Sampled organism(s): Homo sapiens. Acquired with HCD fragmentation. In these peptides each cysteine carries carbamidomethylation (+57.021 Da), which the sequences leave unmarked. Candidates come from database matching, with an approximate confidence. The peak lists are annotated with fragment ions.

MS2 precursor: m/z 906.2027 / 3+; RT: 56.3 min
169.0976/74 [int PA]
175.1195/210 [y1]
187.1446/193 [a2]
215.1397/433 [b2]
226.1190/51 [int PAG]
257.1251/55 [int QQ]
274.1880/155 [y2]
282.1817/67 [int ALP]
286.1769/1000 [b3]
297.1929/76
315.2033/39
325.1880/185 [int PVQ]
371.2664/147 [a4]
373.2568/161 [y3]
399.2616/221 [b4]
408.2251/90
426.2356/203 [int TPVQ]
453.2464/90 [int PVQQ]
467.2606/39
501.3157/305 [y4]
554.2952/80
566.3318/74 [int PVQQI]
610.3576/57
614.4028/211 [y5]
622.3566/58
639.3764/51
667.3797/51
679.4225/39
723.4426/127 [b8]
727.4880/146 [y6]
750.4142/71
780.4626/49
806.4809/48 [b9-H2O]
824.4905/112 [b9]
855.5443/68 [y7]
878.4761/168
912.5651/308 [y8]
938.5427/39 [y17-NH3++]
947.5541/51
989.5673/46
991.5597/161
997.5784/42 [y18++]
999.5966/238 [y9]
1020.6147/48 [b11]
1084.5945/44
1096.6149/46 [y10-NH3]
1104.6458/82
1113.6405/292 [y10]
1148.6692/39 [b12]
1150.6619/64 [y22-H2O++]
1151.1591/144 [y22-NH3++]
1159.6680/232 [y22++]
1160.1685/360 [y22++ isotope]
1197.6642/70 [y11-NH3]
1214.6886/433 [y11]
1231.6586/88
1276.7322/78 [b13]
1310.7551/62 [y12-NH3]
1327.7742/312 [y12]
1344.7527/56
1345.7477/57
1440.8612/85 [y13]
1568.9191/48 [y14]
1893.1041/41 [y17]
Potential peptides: {"TLALPAGVTPVQQILTNSGQLLQVVR": "99%"}
Elemental formula: C121H210N34O36; Calculated mass: 2715.5647 Da; Precursor error: +7.9 ppm; Backbone bonds with an ion: 20 of 25; Source protein: Transcription initiation factor IIA subunit 1 (GTF2A1, P52655); Residues: 142-167; Observed mass: 2715.586 Da; Stretches of unproven order: T1-L2, P5-V8, P10-V11